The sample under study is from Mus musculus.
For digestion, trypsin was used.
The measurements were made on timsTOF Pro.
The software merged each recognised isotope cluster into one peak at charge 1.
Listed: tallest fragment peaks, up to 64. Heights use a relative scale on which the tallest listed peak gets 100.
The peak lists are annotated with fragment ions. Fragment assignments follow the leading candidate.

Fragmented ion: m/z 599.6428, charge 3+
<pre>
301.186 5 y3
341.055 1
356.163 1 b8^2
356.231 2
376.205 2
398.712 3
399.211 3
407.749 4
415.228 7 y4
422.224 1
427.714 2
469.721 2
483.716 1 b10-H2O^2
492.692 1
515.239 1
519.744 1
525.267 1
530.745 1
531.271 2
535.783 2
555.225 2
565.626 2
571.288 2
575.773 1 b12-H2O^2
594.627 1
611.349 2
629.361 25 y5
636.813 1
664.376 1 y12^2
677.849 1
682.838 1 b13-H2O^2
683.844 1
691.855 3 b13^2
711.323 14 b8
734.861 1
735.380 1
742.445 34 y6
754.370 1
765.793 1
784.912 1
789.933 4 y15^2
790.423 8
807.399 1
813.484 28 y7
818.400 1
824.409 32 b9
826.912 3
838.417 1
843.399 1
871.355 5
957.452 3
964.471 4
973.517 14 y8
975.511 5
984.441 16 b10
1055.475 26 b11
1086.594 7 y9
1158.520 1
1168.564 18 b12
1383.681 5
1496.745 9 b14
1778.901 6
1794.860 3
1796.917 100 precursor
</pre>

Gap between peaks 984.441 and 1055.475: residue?
Between the peaks lies a gap of 71.034, matching alanine (A), for which the residue mass is 71.037.

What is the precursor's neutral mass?
The expression (m/z − 1.00728) × 3 evaluates to 1795.907 Da.

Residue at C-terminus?
Lysine (K)

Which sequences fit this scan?
SMGGHGALIC(+57.02)ALK(+86.04)NPGK (confidence 90%)